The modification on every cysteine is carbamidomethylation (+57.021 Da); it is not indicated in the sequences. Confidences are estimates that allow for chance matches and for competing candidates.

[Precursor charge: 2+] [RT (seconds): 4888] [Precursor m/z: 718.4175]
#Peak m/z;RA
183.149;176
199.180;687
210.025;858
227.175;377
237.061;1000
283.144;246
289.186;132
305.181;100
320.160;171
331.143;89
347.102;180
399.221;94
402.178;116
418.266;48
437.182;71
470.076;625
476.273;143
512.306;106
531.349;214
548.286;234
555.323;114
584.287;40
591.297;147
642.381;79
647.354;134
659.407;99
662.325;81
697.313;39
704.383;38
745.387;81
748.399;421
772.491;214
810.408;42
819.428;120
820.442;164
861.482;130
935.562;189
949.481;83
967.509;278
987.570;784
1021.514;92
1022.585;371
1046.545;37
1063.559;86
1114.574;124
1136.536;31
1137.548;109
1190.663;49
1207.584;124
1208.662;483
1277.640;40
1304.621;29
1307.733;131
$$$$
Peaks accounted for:
y5: 531.349
y6: 659.407
y7: 772.491
y8: 935.562
y9: 1022.585
y10: 1208.662
y11: 1307.733
b9: 1063.559
y6-NH3: 642.381
y10-H2O: 1190.663
Matches:
1. KVWSYLQGTLLK 99%
Backbone bonds with an ion: 8 of 11
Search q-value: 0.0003
Order not shown by the fragments: G8-T9, L10-K12
Probably mixed in: GVYFFTYHLSAK/2 at m/z 716.87, with y3 305.181, b3 320.160, y4 418.266, y5 555.323

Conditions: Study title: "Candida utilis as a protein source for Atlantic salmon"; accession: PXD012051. Source species: Salmo salar. Experimental condition: material: blood plasma. Peptides were generated by digestion with trypsin. Mass spectrometer: Q Exactive.